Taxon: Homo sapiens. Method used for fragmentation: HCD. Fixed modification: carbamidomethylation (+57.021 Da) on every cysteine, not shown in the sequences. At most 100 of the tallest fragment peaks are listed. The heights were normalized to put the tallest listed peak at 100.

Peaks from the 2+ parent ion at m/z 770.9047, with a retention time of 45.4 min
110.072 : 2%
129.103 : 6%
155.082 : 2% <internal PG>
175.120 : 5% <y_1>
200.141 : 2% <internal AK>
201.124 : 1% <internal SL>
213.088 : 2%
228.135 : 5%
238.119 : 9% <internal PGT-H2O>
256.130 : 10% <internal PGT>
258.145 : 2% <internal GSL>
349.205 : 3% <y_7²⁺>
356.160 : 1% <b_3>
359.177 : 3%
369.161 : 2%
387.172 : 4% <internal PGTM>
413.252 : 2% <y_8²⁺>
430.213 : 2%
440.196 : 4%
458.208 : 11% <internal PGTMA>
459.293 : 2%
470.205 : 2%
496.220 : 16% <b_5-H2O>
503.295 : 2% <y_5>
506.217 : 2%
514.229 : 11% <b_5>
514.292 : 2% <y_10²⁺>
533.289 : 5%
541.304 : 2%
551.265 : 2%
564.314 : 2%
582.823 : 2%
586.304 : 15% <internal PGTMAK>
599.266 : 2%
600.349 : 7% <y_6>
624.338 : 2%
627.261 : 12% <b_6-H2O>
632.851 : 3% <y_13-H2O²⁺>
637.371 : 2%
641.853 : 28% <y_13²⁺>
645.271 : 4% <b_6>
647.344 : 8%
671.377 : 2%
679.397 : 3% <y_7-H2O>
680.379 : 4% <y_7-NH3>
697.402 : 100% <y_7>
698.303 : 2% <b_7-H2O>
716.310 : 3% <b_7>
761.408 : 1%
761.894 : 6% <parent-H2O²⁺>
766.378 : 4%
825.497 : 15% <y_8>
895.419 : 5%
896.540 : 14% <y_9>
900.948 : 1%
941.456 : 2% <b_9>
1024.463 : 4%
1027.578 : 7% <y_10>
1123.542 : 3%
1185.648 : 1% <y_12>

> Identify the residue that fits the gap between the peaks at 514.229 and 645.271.
The residue mass of methionine (M) is 131.040, which matches the gap of 131.042.

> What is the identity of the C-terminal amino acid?
R (arginine).

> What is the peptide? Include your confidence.
[Gln->pyro-Glu]-QFPGTMAKPPGSLAR, 99%

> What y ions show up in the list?
y1, y5, y6, y7, y8, y9, y10, y12 and y13.

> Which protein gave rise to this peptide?
Stromal interaction molecule 2 (STIM2, Q9P246), residues 494 to 508.

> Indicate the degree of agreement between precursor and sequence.
The theoretical m/z is 770.9007, which gives an error of +5.2 ppm.